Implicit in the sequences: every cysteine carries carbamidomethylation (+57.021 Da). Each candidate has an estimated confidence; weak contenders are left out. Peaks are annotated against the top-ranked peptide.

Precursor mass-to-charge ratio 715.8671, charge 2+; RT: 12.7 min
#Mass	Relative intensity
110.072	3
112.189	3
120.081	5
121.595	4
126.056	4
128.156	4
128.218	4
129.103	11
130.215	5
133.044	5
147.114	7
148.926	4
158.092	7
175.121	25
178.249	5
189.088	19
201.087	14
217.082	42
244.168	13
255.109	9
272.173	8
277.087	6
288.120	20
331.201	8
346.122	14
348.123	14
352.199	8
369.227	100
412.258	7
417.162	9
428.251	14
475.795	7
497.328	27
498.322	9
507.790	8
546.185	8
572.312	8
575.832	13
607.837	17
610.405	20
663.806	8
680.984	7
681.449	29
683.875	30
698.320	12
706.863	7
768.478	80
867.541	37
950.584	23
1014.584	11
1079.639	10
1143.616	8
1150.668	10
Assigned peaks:
175.12,y1
272.17,y2
369.23,y3
497.33,y4
610.41,y5
681.45,y6
768.48,y7
867.54,y8
1014.58,y9
507.79,y9++
1143.62,y10
572.31,y10++
607.84,y11++
217.08,b2
288.12,b3
417.16,b4
158.09,y1-NH3
352.20,y3-NH3
950.58,y9-CH4SO
475.80,y9-CH4SO++
1150.67,y11-CH4SO
575.83,y11-CH4SO++
546.19,b5-H2O
189.09,a2
683.88,parent-CH4SO++
706.86,parent-H2O++
201.09,EA internal
277.09,EM[Oxidation] internal
348.12,AEM[Oxidation] internal
Best hit: SEAEM[Oxidation]VSAIKPPR - 99%
Modified residues: oxidation on M5 | Precursor error: -2.7 ppm | Bonds covered: 11 of 12 | Species: Homo sapiens | Neutral mass: 1429.720 Da | Peptide ends: one end was not made by the enzyme

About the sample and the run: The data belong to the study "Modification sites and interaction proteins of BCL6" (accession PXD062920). Source species: Homo sapiens. Experimental condition: material: BCL6 immunocomplex gel band; extract: BCL6 immunoprecipitation, in-gel trypsin digest; treatment: bait: BCL6. Digest: trypsin. The peptide ions were fragmented by HCD; the mass spectrometer was Orbitrap Fusion Lumos.